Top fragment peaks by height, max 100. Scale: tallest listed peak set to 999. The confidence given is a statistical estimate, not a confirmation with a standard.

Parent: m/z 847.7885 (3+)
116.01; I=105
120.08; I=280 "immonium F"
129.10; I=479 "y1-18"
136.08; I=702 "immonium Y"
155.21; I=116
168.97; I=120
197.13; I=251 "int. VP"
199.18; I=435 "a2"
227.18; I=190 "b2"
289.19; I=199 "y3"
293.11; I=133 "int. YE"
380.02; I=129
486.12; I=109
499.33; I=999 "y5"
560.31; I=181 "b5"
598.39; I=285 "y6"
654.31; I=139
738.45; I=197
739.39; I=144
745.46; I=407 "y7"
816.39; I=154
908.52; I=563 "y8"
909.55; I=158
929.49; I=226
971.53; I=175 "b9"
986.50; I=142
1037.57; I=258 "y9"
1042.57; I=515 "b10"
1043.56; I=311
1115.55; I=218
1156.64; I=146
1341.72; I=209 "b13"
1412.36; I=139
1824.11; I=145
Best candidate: LIADFKPDAAIADYEYFVPIAAK
Confidence: almost certain, 99%
Lower-ranked matches: none in contention
Monoisotopic mass: 2540.3203 Da
Precursor error: +9.2 ppm
Share of listed intensity explained: 70%
Bond coverage: 11 of 22
Source protein: Teichoic acid biosynthesis protein (C3Y92_18810, A0A4P6HQU4)
Protein positions: 92-114
Neutral mass: 2540.344 Da
Stretches of unproven order: A3-F5, K6-A9, I11-D13, P19-I20, A21-K23

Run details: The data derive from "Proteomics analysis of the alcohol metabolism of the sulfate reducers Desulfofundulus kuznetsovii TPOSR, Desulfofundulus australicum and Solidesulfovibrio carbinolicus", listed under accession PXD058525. Conditions of this sample: material: cells; genotype: wild type; treatment: electron donor: methanol; dose: 20 mM; medium: sulfate basal medium with cobalt and vitamin B12; time: mid-exponential phase. Cleaved with trypsin. Peptides were fragmented with HCD and the spectra were recorded on Orbitrap Exploris 480.